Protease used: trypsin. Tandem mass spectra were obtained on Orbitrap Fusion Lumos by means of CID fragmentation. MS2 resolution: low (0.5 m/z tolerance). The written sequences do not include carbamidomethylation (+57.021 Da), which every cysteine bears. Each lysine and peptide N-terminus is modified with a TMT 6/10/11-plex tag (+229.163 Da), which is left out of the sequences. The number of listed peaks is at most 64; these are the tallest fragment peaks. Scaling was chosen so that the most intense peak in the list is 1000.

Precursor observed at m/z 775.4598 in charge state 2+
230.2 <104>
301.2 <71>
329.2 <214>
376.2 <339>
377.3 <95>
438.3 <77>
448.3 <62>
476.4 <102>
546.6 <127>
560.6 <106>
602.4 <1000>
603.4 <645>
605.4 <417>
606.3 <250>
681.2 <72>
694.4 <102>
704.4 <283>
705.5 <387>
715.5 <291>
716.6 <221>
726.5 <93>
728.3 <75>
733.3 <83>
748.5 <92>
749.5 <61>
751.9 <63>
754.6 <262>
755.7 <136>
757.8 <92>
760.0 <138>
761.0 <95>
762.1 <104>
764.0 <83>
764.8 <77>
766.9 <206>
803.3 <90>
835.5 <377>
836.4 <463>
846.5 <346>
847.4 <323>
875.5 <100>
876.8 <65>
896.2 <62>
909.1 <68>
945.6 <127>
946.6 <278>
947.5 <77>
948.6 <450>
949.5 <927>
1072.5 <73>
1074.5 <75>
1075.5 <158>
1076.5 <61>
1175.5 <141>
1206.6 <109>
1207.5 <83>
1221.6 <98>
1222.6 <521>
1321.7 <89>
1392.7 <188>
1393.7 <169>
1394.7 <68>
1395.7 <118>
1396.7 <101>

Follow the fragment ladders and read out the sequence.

The neutral mass is 1548.905 Da for the 2+ precursor at m/z 775.4598.

y-ion ladder, read starting at the C-terminus, from H2O plus a proton (19.018):
y1 376.2: +357.2 = K(+229.16)
y3 602.4: +226.2 = a gap, perhaps E + P, or L/I + L/I
y4 715.5: +113.1 = L/I
y5 846.5: +131.0 = M
y6 945.6: +99.1 = V
y7 1074.5: +128.9 = E
y8 1221.6: +147.1 = F
Step from the final y ion to the whole peptide (MH+): 328.3 = V with the terminal +229.16

With a proton (1.007) as the starting point, the b ladder from the N-terminus reads:
b1 329.2: +328.2 = V with the terminal +229.16
b2 476.4: +147.2 = F
b3 605.4: +129.0 = E
b4 704.4: +99.0 = V
b5 835.5: +131.1 = M
b6 948.6: +113.1 = L/I
Interval from the last b ion to the full peptide (MH+ less H2O): 583.3 = residues left unassigned

Partial sequence: VFEVML(226.2 Da)K. Read L as L or I.

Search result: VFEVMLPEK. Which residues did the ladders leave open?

226.2 = PE (calculated 226.095)
Calculated mass 1548.899 Da; observed 1548.905 Da.

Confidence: 99%
Fragment assignments:
602.4 y3
948.6 b6
605.4 b3
835.5 b5
846.5 y5
376.2 y1
715.5 y4
704.4 b4
329.2 b1
945.6 y6
476.4 b2
1221.6 y8
377.3 y1 M+1
1074.5 y7
301.2 a1
448.3 a2